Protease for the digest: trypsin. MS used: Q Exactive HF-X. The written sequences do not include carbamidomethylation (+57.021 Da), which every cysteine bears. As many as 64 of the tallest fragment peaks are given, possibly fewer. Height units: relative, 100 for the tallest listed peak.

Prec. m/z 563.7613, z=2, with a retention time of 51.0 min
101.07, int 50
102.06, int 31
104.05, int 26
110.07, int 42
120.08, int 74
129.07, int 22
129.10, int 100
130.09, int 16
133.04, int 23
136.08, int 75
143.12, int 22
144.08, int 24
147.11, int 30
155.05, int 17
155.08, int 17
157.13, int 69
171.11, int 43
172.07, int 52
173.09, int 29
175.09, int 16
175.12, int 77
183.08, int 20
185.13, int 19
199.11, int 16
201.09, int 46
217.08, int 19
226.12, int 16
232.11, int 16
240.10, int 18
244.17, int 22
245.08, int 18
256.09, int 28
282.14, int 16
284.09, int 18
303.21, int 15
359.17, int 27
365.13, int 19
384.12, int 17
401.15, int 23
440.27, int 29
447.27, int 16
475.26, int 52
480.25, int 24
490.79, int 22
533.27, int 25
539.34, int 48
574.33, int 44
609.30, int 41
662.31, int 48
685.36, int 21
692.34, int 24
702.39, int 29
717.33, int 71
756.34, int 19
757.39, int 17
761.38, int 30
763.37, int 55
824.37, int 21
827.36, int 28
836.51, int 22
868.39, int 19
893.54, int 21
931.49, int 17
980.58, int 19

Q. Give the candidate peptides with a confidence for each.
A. EAVAM(ox)ESFAR (prob. 0.99)

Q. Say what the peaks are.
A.
102.06 → a1
104.05 → immonium M
120.08 → immonium F
173.09 → a2
175.12 → y1
183.08 → b2-18
201.09 → b2
282.14 → b3-18
480.25 → y4
609.30 → y5
692.34 → y6-64
756.34 → y6
763.37 → y7-64
827.36 → y7

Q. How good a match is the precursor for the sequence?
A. The m/z calculates to 563.7635, so the error is -3.9 ppm.

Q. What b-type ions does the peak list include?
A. b2.